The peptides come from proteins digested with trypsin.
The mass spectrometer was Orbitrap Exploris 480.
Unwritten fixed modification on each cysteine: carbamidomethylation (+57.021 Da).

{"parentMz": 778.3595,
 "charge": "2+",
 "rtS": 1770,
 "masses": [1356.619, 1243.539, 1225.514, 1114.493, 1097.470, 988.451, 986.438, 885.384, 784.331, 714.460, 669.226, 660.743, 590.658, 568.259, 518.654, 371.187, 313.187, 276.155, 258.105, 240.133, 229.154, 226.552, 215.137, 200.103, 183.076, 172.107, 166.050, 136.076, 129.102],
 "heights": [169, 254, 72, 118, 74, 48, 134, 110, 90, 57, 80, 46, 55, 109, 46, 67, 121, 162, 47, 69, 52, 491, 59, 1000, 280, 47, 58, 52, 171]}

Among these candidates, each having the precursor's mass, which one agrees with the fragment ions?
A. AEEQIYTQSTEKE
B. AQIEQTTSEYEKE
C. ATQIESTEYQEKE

B, sequence AQIEQTTSEYEKE. How many b and y ions does each candidate match? 1 for A, 11 for B and 1 for C.

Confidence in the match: near certain
Fragment annotation:
b2: 200.10
b2-NH3: 183.08
y10: 1243.54
y11: 1356.62
y2: 276.16
y8: 986.44
b3: 313.19
y9: 1114.49
y7: 885.38
y4: 568.26
y6: 784.33
y9-NH3: 1097.47
y10-H2O: 1225.51
Y immonium: 136.08
b9: 988.45
a2: 172.11